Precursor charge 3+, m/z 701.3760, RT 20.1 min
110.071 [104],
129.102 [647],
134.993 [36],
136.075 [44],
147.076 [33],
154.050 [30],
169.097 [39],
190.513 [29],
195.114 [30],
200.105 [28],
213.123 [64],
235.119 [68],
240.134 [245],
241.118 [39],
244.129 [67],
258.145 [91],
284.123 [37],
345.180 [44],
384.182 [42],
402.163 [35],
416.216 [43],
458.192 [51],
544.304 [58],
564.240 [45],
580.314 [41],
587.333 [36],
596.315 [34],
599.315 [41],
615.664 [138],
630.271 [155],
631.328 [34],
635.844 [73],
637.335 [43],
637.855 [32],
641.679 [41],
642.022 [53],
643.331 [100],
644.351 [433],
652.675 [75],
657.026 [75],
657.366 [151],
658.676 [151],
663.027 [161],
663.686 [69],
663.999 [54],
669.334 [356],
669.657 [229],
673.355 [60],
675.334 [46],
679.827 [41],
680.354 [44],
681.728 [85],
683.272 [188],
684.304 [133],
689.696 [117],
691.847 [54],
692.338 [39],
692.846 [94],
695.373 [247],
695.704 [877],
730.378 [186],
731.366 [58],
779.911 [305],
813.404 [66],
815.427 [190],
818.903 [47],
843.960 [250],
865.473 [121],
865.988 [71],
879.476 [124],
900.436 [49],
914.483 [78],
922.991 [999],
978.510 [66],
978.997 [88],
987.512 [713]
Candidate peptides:
  KESAKVGDQAQRRVMKGVD (very likely, 90%)
PTMs: none
Chemical formula: C86H152N30O29S
Calculated monoisotopic mass: 2101.1062 Da
Matched intensity: 55%
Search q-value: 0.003
Source protein: Actin-related protein 3 (ACTR3, P61158)
Location: 38-56
Taxon: Homo sapiens
Observed mass: 2101.106 Da
Order not fixed by the main ion series: G7-D8, Q9-D19
Assigned peaks:
240.13 b2-18
241.12 b2-17
258.15 b2
345.18 b3
416.22 b4
544.30 b5
615.66 y17^3+
635.84 y11-17^2+
644.35 y11^2+
658.68 y18^3+
695.37 prec-18^3+
695.70 prec-17^3+
730.38 y13^2+
779.91 y14^2+
815.43 b8
843.96 y15^2+
879.48 y16^2+
914.48 y17-17^2+
922.99 y17^2+
978.51 y18-18^2+
979.00 y18-17^2+
987.51 y18^2+

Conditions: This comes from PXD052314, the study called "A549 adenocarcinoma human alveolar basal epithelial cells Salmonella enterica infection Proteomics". The study's record names Escherichia coli and Homo sapiens. The peptides were measured without protease digestion. The mass spectrometer used was Orbitrap Exploris 480, with HCD as the fragmentation method.